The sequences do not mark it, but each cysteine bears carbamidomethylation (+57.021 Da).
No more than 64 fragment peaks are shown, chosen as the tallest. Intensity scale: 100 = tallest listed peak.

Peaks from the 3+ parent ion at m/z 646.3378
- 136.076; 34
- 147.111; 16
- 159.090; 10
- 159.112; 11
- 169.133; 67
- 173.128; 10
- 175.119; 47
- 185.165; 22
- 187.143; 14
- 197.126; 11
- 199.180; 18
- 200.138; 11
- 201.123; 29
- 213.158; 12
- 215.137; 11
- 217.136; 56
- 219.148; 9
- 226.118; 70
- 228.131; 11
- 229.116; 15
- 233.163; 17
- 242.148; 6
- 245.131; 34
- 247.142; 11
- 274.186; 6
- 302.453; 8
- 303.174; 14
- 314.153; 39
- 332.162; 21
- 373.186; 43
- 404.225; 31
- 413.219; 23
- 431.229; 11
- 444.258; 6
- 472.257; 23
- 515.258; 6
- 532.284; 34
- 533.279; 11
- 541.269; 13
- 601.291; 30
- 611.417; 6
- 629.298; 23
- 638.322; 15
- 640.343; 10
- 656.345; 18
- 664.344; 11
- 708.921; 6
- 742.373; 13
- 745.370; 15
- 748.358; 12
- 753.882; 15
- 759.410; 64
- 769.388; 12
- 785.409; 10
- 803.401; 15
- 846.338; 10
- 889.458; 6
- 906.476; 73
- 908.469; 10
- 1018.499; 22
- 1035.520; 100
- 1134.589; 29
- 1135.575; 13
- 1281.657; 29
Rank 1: LMSVPQFVEFLNQTQR
Est. probability: 0.99
Runners-up: n/a
Monoisotopic mass: 1935.9877 Da | Mass error: +2.0 ppm | Matched intensity: 70% | Neutral mass: 1935.992 Da | Residues the ladder does not order: L1-M2, P5-Q6, L11-N12
What each peak is:
y8	1035.520
y7	906.476
internal PQ	226.118
internal VP-28	169.133
y6	759.410
a2	217.136
y1	175.119
internal PQF	373.186
b3-18	314.153
y4	532.284
b2	245.131
y3	404.225
internal VE-28	201.123
y10	1281.657
y9	1134.589
internal VPQF	472.257
b4-18	413.219
y5-17	629.298
y8-17	1018.499
b3	332.162
b6	656.345
y12^2	753.882
internal VE	229.116
y12-17^2	745.370
y2	303.174
b4	431.229
internal FV	247.142
internal VP	197.126
internal FV-28	219.148
y4-17	515.258
y7-17	889.458

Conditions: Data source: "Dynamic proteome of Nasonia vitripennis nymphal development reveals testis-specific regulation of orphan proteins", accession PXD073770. The origin of the sample is Nasonia vitripennis. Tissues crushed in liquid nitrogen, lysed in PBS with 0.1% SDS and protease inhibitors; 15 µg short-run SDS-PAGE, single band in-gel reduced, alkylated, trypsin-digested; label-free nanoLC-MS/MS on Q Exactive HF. Proteins were cut into peptides with trypsin. The measurements were made on Q Exactive HF.